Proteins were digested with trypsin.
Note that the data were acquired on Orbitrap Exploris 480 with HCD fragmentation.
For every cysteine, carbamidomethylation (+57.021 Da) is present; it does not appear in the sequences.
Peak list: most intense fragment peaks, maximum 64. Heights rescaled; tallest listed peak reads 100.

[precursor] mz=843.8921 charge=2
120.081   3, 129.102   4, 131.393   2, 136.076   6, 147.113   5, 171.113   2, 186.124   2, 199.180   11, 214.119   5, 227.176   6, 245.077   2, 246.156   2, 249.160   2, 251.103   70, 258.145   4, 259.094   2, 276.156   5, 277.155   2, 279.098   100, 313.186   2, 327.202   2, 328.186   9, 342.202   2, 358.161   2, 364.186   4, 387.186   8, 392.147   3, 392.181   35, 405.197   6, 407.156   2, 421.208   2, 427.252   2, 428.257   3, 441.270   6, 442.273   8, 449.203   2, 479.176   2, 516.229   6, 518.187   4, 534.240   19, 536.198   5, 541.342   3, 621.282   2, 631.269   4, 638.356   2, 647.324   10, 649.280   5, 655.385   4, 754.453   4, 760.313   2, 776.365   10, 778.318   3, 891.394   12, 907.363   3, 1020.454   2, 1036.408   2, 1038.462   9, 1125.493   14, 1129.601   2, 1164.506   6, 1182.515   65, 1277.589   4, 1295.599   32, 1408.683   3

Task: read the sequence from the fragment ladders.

The precursor appears at m/z 843.8921 with charge 2+; its neutral mass is 1685.770 Da.

y ladder, starting at 19.018 for water plus a proton, read from the C-terminus:
y1 147.113: +128.095 = K
y2 276.156: +129.043 = E
y3 405.197: +129.041 = E
y4 534.240: +129.043 = E
y5 647.324: +113.084 = L/I
y6 776.365: +129.041 = E
y7 891.394: +115.029 = D
y8 1038.462: +147.068 = F
y9 1125.493: +87.031 = S
y10 1182.515: +57.022 = G
y11 1295.599: +113.084 = L/I
y12 1408.683: +113.084 = L/I
The gap from the last y ion to the whole peptide (MH+) is 278.09, which corresponds to possibly D + Y, or F + M, or M + M(+15.99)

b ladder as read from the N-terminus, with a proton (1.007) as the base:
b2 279.098: +278.091 = possibly D + Y, or F + M, or M + M(+15.99)
b3 392.181: +113.083 = L/I

Reading, N- to C-terminus: [278.091]LLGSFDELEEEK (unresolved stretches are given as masses). Leu and Ile weigh the same, so both are written L.

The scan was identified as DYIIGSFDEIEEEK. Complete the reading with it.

DY accounts for the 278.091 gap (calc. 278.090).
The peptide's calculated mass is 1685.767 Da.

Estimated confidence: 99%
Ion assignments: 147.113 (y(1)), 276.156 (y(2)), 405.197 (y(3)), 534.240 (y(4)), 647.324 (y(5)), 776.365 (y(6)), 891.394 (y(7)), 1038.462 (y(8)), 1125.493 (y(9)), 1182.515 (y(10)), 1295.599 (y(11)), 1408.683 (y(12)), 279.098 (b(2)), 392.181 (b(3)), 129.102 (y(1)-H2O), 258.145 (y(2)-H2O), 387.186 (y(3)-H2O), 516.229 (y(4)-H2O), 1020.454 (y(8)-H2O), 1164.506 (y(10)-H2O), 1277.589 (y(11)-H2O), 251.103 (a(2)), 364.186 (a(3)), 171.113 (int IG), 199.180 (int II-CO), 227.176 (int II), 245.077 (int DE), 249.160 (int YI-CO), 259.094 (int EE), 277.155 (int YI), 358.161 (int DEI), 392.147 (int FDE), 407.156 (int GSFD), 479.176 (int SFDE), 120.081 (imm(F)), 136.076 (imm(Y))